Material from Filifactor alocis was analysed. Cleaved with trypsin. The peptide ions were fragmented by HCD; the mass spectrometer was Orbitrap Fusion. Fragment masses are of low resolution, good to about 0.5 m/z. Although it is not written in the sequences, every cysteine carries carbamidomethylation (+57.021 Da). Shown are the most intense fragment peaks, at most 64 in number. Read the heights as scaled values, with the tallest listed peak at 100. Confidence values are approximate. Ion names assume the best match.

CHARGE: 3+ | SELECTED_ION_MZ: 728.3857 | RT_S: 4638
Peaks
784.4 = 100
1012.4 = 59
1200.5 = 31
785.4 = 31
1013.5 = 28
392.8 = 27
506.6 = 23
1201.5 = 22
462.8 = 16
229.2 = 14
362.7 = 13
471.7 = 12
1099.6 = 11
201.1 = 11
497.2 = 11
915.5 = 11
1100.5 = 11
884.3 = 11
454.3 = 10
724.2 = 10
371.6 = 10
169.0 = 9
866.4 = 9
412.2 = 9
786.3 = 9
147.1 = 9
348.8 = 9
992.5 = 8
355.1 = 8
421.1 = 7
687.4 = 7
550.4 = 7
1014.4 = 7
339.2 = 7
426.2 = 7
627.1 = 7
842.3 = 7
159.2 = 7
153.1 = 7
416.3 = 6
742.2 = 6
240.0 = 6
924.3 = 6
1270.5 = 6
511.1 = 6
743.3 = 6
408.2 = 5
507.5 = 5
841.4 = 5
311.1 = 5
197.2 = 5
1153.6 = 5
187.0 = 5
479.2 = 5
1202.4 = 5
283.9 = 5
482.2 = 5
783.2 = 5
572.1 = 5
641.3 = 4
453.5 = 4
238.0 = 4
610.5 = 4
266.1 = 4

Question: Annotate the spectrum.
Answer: 147.1 [y(1)]; 416.3 [y(4)]; 687.4 [y(7)]; 784.4 [y(8)]; 392.8 [y(8)^2]; 915.5 [y(9)]; 1012.4 [y(10)]; 1099.6 [y(11)]; 550.4 [y(11)^2]; 1200.5 [y(12)]; 240.0 [b(3)]; 339.2 [b(4)]; 426.2 [b(5)]; 497.2 [b(6)]; 783.2 [b(9)]; 884.3 [b(10)]; 408.2 [b(5)-H2O]; 479.2 [b(6)-H2O]; 866.4 [b(10)-H2O]; 311.1 [a(4)]; 785.4 [y(8) iso1]; 1013.5 [y(10) iso1]; 1201.5 [y(12) iso1]

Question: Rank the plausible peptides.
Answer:
1) AAPVSAGDNTVTSPMPGTILGVK	near certain, 99%

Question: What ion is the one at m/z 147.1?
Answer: m/z 147.1 corresponds to y(1), i.e. the last residue (K), charge 1+.

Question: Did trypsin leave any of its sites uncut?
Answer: None were missed.

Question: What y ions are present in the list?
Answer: y1, y4, y7, y8, y9, y10, y11 and y12.